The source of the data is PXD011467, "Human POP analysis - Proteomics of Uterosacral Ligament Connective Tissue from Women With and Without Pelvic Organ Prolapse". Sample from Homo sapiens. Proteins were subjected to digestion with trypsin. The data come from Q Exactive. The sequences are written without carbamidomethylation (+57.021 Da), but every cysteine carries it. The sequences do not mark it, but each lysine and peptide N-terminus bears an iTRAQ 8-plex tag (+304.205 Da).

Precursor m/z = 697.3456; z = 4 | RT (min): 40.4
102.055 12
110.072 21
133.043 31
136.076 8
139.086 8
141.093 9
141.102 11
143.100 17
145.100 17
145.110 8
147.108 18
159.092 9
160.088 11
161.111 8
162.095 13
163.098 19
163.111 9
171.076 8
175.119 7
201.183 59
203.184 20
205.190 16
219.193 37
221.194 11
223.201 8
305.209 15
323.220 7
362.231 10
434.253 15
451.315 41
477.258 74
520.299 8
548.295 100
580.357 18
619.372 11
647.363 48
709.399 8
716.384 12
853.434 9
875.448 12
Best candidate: GDAVCTESGWRPLPSCEEK (prob. 90%)
Mods: only the fixed ones; Precursor mass error: -3.3 ppm; Explained intensity: 51%; Bond coverage: 8 of 18; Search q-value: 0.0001
Peak annotations:
102.06  immonium E
133.04  immonium C(cam)
159.09  immonium W
305.21  tag ion
362.23  b1
451.32  y1
477.26  b2
520.30  a3
548.30  b3
580.36  y2
619.37  a4
647.36  b4
709.40  y3
875.45  y12(2+)